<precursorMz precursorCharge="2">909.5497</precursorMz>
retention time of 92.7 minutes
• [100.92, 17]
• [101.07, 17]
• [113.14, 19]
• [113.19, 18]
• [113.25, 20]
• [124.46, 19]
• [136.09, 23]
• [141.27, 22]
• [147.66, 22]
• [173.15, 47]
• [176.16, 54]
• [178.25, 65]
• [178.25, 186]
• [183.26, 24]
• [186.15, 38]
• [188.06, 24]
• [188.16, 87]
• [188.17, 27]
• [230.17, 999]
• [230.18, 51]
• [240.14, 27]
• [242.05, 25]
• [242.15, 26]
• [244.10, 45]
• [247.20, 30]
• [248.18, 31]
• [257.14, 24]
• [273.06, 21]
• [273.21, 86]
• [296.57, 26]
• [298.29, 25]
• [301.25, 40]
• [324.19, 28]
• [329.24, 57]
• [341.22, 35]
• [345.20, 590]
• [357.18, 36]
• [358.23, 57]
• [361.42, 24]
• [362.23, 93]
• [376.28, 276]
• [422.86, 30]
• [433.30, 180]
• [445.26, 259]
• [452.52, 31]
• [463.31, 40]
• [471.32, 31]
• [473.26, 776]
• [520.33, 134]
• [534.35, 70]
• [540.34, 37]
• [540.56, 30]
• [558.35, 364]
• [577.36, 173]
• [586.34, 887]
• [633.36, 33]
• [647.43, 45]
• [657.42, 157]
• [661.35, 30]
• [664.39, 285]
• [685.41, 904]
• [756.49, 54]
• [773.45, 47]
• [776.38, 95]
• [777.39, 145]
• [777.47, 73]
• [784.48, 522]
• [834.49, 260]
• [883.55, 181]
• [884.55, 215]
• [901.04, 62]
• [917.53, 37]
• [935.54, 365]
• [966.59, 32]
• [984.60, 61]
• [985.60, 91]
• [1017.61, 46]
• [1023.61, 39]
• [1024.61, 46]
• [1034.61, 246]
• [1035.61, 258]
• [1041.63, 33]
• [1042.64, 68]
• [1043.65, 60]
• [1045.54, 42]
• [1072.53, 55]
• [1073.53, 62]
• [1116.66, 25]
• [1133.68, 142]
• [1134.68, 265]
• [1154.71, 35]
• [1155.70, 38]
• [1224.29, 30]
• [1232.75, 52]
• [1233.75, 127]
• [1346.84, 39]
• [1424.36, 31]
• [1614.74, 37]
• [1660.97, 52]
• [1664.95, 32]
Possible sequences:
#1 [+229.1629]-DQLVVVTGLSGSGK[+229.1629] (confident, 99%)
Mods: a TMT 6/10/11-plex tag on the N-terminus and a TMT 6/10/11-plex tag on K14 | Chemical formula: C74[13C]8H142N18[15N]2O25 | Intensity explained: 71% | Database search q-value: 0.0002 | Protein's organism: Desulfitobacterium hafniense | Precursor neutral mass: 1817.085 Da | Residues the ladder does not order: none
Assigned peaks: y1 at 376.28, y2 at 433.30, y3 at 520.33, y4 at 577.36, y5 at 664.39, y6 at 777.47, y7 at 834.49, y8 at 935.54, y9 at 1034.61, y10 at 1133.68, y11 at 1232.75, b1 at 345.20, b2 at 473.26, b3 at 586.34, b4 at 685.41, b5 at 784.48, b6 at 883.55, b7 at 984.60, b8 at 1041.63, b9 at 1154.71, y8-H2O at 917.53, y10-NH3 at 1116.66, b7-H2O at 966.59, b8-H2O at 1023.61, a2 at 445.26, a3 at 558.35, a4 at 657.42, a5 at 756.49, QL internal at 242.15, QLV internal at 341.22, Q immonium at 101.07, intact tag at 230.17, b8-H2O isotope at 1024.61, y9 isotope at 1035.61

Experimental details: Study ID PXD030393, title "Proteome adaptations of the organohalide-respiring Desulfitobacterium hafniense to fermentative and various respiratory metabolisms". Species of origin: Desulfitobacterium hafniense DCB-2. Digestion of the proteins employed trypsin. Instrument used: Orbitrap Fusion Lumos. Fragmentation used: HCD.